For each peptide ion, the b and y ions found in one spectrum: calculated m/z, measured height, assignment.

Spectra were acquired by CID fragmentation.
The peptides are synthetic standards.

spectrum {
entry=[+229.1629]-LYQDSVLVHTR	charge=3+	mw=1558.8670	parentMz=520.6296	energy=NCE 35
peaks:
175.119 [100] [y1]  207.116 [80] [y3^2+]
256.651 [80] [y4^2+]  276.167 [140] [y2]
313.193 [300] [y5^2+]  343.254 [100] [b1]
362.727 [70] [y6^2+]  406.243 [330] [y7^2+]
413.226 [579] [y3]  463.756 [50] [y8^2+]
506.318 [599] [b2]  512.294 [959] [y4]
527.786 [20] [y9^2+]  609.317 [90] [y10^2+]
625.378 [999] [y5]  634.376 [150] [b3]
642.861 [360] [b9^2+]  693.385 [220] [b10^2+]
724.446 [160] [y6]  749.403 [370] [b4]
811.478 [70] [y7]  836.435 [310] [b5]
926.505 [20] [y8]  935.504 [410] [b6]
1048.588 [80] [b7]  1147.656 [50] [b8]
}

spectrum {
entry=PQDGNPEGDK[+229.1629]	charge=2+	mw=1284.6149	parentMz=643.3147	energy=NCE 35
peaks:
226.119 [80] [b2]  341.146 [140] [b3]
376.276 [190] [y1]  387.713 [30] [y5^2+]
398.167 [180] [b4]  444.735 [30] [y6^2+]
473.246 [30] [y7^2+]  491.303 [100] [y2]
512.210 [330] [b5]  530.759 [50] [y8^2+]
548.324 [430] [y3]  594.788 [450] [y9^2+]
609.263 [130] [b6]  677.367 [40] [y4]
738.305 [90] [b7]  774.419 [999] [y5]
795.327 [30] [b8]  888.462 [180] [y6]
910.354 [120] [b9]  945.484 [170] [y7]
1060.511 [180] [y8]
}

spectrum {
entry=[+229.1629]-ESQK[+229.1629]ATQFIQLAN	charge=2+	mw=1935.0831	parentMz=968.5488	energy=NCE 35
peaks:
359.213 [20] [b1]  445.241 [10] [y4]
552.327 [10] [b6^2+]  574.303 [10] [b3]
616.356 [100] [b7^2+]  689.890 [250] [b8^2+]
745.930 [10] [y11^2+]  746.432 [390] [b9^2+]
810.461 [999] [b10^2+]  867.004 [899] [b11^2+]
902.522 [939] [b12^2+]  931.561 [40] [b4]
1002.598 [30] [b5]  1005.536 [50] [y9]
1103.646 [30] [b6]  1231.705 [40] [b7]
1378.773 [30] [b8]  1491.857 [60] [b9]
}

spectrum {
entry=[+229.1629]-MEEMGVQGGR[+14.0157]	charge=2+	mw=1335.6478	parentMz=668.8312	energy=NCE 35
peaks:
246.156 [20] [y2]  303.178 [100] [y3]
359.687 [10] [y7^2+]  361.211 [350] [b1]
431.236 [180] [y4]  490.253 [789] [b2]
530.305 [110] [y5]  587.326 [450] [y6]
619.296 [999] [b3]  718.366 [929] [y7]
750.336 [420] [b4]  807.358 [789] [b5]
847.409 [899] [y8]  906.426 [919] [b6]
976.452 [749] [y9]  1034.485 [629] [b7]
1091.506 [260] [b8]  1148.528 [639] [b9]
}

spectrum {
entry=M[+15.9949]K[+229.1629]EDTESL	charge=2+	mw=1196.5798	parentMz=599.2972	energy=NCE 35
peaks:
219.134 [100] [y2]  348.177 [40] [y3]
375.189 [30] [b4^2+]  425.713 [80] [b5^2+]
449.224 [50] [y4]  490.234 [519] [b6^2+]
505.301 [120] [b2]  525.779 [240] [y7^2+]
533.750 [999] [b7^2+]  564.251 [80] [y5]
634.343 [70] [b3]  693.294 [50] [y6]
749.370 [110] [b4]  850.418 [150] [b5]
979.460 [320] [b6]
}

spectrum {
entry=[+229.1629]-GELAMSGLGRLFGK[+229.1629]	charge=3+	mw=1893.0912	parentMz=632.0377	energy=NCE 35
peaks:
188.642 [20] [y1^2+]  287.192 [80] [b1]
290.686 [10] [y3^2+]  376.276 [170] [y1]
416.234 [380] [b2]  425.279 [40] [y5^2+]
433.297 [699] [y2]  453.790 [120] [y6^2+]
510.332 [50] [y7^2+]  529.318 [240] [b3]
538.843 [90] [y8^2+]  580.366 [889] [y3]
582.359 [240] [y9^2+]  600.355 [609] [b4]
601.332 [999] [b10^2+]  647.879 [230] [y10^2+]
657.874 [50] [b11^2+]  683.397 [380] [y11^2+]
693.450 [799] [y4]  731.396 [450] [b5]
739.939 [869] [y12^2+]  759.919 [110] [b13^2+]
804.461 [200] [y13^2+]  818.428 [200] [b6]
849.551 [20] [y5]  875.449 [450] [b7]
906.572 [30] [y6]  988.534 [170] [b8]
1019.656 [10] [y7]  1045.555 [90] [b9]
1076.678 [30] [y8]  1163.710 [30] [y9]
1294.750 [20] [y10]  1365.787 [10] [y11]
}

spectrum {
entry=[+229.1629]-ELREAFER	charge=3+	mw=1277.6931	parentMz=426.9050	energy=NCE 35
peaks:
175.119 [240] [y1]  226.119 [10] [y3^2+]
304.162 [30] [y2]  314.703 [90] [b3^2+]
359.213 [300] [b1]  379.224 [50] [b4^2+]
414.742 [30] [b5^2+]  451.230 [70] [y3]
460.751 [470] [y7^2+]  472.297 [50] [b2]
488.277 [160] [b6^2+]  522.267 [90] [y4]
552.798 [999] [b7^2+]  651.310 [60] [y5]
}

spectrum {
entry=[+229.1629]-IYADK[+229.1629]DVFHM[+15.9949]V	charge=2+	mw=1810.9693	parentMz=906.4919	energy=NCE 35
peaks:
343.254 [70] [b1]  402.181 [80] [y3]
506.318 [60] [b2]  549.249 [60] [y4]
577.355 [40] [b3]  582.837 [160] [b6^2+]
618.318 [10] [y8^2+]  632.371 [70] [b7^2+]
648.317 [130] [y5]  692.382 [500] [b4]
705.905 [150] [b8^2+]  735.368 [50] [y10^2+]
763.344 [50] [y6]  774.435 [999] [b9^2+]
847.952 [529] [b10^2+]  1049.640 [40] [b5]
1120.602 [260] [y7]  1164.667 [350] [b6]
1235.629 [40] [y8]  1263.735 [120] [b7]
1306.666 [20] [y9]  1410.803 [190] [b8]
1469.730 [60] [y10]  1547.862 [20] [b9]
}

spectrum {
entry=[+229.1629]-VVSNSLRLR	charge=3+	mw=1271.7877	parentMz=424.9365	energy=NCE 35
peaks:
175.119 [320] [y1]  222.656 [20] [y3^2+]
279.198 [130] [y4^2+]  288.203 [240] [y2]
322.714 [110] [y5^2+]  329.239 [360] [b1]
379.735 [60] [y6^2+]  428.307 [180] [b2]
444.304 [50] [y3]  472.785 [330] [y8^2+]
493.303 [999] [b7^2+]  515.339 [340] [b3]
549.845 [490] [b8^2+]  629.382 [340] [b4]
644.420 [30] [y5]  716.414 [160] [b5]
829.498 [60] [b6]  845.495 [20] [y7]
944.564 [10] [y8]
}

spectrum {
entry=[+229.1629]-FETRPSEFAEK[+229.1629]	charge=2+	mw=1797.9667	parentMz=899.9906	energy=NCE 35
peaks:
376.276 [400] [y1]  377.239 [160] [b1]
426.737 [20] [y5^2+]  505.318 [160] [y2]
506.281 [260] [b2]  518.779 [30] [y7^2+]
538.782 [40] [b7^2+]  576.355 [100] [y3]
596.830 [40] [y8^2+]  607.329 [80] [b3]
612.317 [30] [b8^2+]  647.835 [999] [b9^2+]
711.875 [30] [y10^2+]  712.356 [220] [b10^2+]
723.424 [529] [y4]  763.430 [340] [b4]
852.466 [190] [y5]  860.483 [230] [b5]
939.498 [20] [y6]  947.515 [50] [b6]
1036.551 [749] [y7]  1076.557 [240] [b7]
1192.652 [30] [y8]  1223.626 [30] [b8]
1293.700 [230] [y9]  1294.663 [170] [b9]
1422.743 [30] [y10]  1423.706 [430] [b10]
}

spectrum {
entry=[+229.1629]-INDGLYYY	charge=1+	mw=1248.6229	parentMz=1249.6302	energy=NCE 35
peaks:
457.297 [60] [b2]  572.324 [729] [b3]
629.346 [160] [b4]  742.430 [500] [b5]
905.493 [879] [b6]  907.383 [30] [y7]
1068.556 [999] [b7]
}

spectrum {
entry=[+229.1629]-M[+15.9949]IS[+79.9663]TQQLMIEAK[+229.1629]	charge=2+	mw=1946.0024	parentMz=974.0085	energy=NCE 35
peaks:
376.276 [999] [y1]  377.206 [175] [b1]
447.313 [287] [y2]  467.286 [25] [y6^2+]
490.290 [112] [b2]  531.315 [12] [y7^2+]
576.355 [225] [y3]  645.868 [62] [y9^2+]
657.288 [275] [b3]  689.440 [187] [y4]
729.367 [37] [y10^2+]  758.336 [62] [b4]
785.909 [737] [y11^2+]  820.480 [200] [y5]
886.394 [125] [b5]  933.564 [675] [y6]
1014.453 [75] [b6]  1061.623 [100] [y7]
1127.537 [75] [b7]  1189.681 [87] [y8]
1258.577 [100] [b8]  1290.729 [225] [y9]
1371.661 [87] [b9]  1457.727 [62] [y10]
1500.704 [100] [b10]  1570.811 [37] [y11]
1571.741 [162] [b11]
}

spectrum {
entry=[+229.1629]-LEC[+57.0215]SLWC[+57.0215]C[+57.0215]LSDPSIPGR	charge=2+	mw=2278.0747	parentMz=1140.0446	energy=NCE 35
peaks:
329.193 [30] [y3]  343.254 [10] [b1]
414.714 [50] [y8^2+]  442.277 [20] [y4]
472.297 [30] [b2]  529.309 [60] [y5]
626.362 [999] [y6]  632.328 [30] [b3]
719.360 [60] [b4]  741.389 [20] [y7]
780.869 [10] [y13^2+]  828.421 [20] [y8]
832.444 [110] [b5]  904.400 [10] [y15^2+]
941.505 [20] [y9]  968.921 [20] [y16^2+]
1018.523 [110] [b6]  1101.536 [30] [y10]
1178.554 [50] [b7]  1261.566 [50] [y11]
1338.584 [40] [b8]  1447.646 [60] [y12]
1451.668 [50] [b9]  1538.700 [30] [b10]
1560.730 [20] [y13]  1647.762 [10] [y14]
1653.727 [889] [b11]  1807.792 [30] [y15]
1837.812 [10] [b13]  1936.835 [20] [y16]
1950.896 [50] [b14]
}

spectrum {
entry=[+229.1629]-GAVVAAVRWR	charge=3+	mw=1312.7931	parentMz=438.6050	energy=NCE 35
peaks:
175.119 [370] [y1]  259.153 [40] [y3^2+]
287.192 [20] [b1]  308.688 [60] [y4^2+]
344.206 [190] [y5^2+]  358.229 [140] [b2]
361.198 [370] [y2]  379.725 [170] [y6^2+]
429.259 [549] [y7^2+]  457.297 [949] [b3]
477.308 [869] [b8^2+]  478.793 [130] [y8^2+]
514.312 [60] [y9^2+]  517.299 [100] [y3]
556.366 [999] [b4]  570.348 [729] [b9^2+]
616.368 [110] [y4]  627.403 [579] [b5]
687.405 [90] [y5]  698.440 [190] [b6]
758.442 [70] [y6]  797.508 [40] [b7]
857.510 [20] [y7]
}